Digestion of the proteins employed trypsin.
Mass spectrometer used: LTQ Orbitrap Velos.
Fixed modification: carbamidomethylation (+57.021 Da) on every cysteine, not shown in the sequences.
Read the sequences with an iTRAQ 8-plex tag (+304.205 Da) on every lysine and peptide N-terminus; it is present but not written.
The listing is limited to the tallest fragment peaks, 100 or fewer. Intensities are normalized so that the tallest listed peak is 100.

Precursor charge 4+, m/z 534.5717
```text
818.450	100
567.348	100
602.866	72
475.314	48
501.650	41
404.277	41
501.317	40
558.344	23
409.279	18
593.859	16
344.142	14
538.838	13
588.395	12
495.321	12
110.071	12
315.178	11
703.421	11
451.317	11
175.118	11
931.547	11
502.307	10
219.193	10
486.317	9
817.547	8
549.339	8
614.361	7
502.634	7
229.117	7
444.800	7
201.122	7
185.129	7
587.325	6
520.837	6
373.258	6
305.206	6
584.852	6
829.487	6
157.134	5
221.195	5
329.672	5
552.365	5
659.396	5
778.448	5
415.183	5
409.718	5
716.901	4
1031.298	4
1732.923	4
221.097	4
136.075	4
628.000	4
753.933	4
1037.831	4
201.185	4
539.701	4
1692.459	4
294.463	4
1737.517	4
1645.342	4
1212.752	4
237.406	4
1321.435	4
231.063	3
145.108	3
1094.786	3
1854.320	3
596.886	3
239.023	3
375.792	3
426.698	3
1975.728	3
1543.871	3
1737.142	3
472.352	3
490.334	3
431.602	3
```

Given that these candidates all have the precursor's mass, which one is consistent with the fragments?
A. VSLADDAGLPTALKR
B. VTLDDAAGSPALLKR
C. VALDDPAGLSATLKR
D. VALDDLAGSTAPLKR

D = VALDDLAGSTAPLKR. In terms of matched b and y ions, the counts are 3 for A, 2 for B, 6 for C and 14 for D.

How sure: 0.99
Fragment annotation: AL-CO internal = 157.134, y(1) = 175.118, AL internal = 185.129, LD-CO internal = 201.122, LD internal = 229.117, LDD internal = 344.142, b(1) = 404.277, y(4) 2+ = 409.279, ALDD internal = 415.183, y(5) 2+ = 444.800, b(2) = 475.314, y(6)-H2O 2+ = 486.317, y(6) 2+ = 495.321, y(7) 2+ = 538.838, y(8)-H2O 2+ = 558.344, y(8) 2+ = 567.348, b(3) = 588.395, y(9)-H2O 2+ = 593.859, y(9) 2+ = 602.866, b(4) = 703.421, y(4) = 817.547, b(5) = 818.450, b(6) = 931.547